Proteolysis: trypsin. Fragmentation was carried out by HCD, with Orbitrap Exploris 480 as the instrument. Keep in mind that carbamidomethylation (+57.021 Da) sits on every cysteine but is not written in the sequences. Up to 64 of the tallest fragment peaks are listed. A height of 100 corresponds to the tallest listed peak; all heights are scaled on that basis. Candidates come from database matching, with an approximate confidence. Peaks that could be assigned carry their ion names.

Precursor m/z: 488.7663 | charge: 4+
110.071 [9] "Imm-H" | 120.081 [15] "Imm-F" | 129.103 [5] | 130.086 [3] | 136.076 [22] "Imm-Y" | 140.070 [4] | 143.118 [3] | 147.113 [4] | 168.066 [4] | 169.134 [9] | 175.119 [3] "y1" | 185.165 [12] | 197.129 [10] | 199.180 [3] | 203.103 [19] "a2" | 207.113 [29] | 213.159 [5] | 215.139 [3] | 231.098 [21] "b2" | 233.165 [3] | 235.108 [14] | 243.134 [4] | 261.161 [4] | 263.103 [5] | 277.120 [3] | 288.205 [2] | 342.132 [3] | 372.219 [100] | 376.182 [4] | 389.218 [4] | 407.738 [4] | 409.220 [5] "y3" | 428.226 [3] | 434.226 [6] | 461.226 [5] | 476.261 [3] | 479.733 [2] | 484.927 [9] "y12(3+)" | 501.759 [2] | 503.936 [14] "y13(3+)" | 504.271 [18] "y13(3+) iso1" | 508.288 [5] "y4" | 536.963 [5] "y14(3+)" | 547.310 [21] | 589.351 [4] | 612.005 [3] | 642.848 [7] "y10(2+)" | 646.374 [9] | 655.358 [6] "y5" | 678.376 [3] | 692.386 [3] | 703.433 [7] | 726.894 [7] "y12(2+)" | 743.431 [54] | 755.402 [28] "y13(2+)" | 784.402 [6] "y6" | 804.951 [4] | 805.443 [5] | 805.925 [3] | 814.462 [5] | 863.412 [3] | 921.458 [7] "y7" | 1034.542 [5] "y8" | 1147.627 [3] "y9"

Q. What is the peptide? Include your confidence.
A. TELVGPAHLIHEFVAYR [99%]

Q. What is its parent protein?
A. Apoptotic protease-activating factor 1 (Apaf1, O88879), residues 514 to 530.

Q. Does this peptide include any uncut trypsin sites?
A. No.

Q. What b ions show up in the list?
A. b2.